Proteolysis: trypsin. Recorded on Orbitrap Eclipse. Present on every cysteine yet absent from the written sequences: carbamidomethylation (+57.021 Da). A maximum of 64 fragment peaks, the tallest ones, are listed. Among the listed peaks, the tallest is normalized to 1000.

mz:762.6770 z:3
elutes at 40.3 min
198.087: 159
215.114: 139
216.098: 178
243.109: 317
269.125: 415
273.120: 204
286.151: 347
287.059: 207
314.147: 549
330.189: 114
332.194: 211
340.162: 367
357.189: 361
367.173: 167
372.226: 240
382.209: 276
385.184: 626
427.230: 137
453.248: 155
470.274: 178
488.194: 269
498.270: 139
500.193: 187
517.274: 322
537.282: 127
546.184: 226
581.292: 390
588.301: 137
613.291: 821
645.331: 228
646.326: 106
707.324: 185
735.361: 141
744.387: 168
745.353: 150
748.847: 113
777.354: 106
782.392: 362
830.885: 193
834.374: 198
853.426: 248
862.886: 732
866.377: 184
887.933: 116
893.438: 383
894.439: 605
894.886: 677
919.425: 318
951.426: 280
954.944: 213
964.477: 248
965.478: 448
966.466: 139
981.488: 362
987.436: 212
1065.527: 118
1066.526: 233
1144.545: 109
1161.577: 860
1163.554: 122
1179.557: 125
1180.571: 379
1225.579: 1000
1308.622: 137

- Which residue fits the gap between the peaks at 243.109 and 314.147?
  The residue mass of alanine (A) is 71.037, which matches the gap of 71.038.

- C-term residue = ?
  It is lysine (K).

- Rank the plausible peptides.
  AGGGAALGGGGM(ox)GMPM(ox)GAAHQGQGGAK
Confidence in the match: 0.90
Other contenders: AGGGAALGGGGMGM(ox)PM(ox)GAAHQGQGGAK (0.05)

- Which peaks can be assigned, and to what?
  1225.579 -> y13, 1161.577 -> y13-64, 613.291 -> y13^2, 862.886 -> y20-64^2, 894.886 -> y20^2, 385.184 -> b6, 314.147 -> b5, 581.292 -> y13-64^2, 782.392 -> y8, 981.488 -> y11, 357.189 -> a6, 286.151 -> a5, 517.274 -> y6, 919.425 -> y21-64^2, 243.109 -> b4, 951.426 -> y21^2, 853.426 -> y9, 645.331 -> y7, 332.194 -> y4, 834.374 -> y19-64^2, 707.324 -> y15^2, 866.377 -> y19^2, 470.274 -> a7, 367.173 -> b6-18, 498.270 -> b7, 215.114 -> a4, 537.282 -> b8-18
Apparently also in the isolation window: TNGANTAGTFSEGPAK [z=2] - 216.098 -> b2, 273.120 -> b3, 372.226 -> y4, 588.301 -> y6, 893.438 -> y9, 964.477 -> y10, 1065.527 -> y11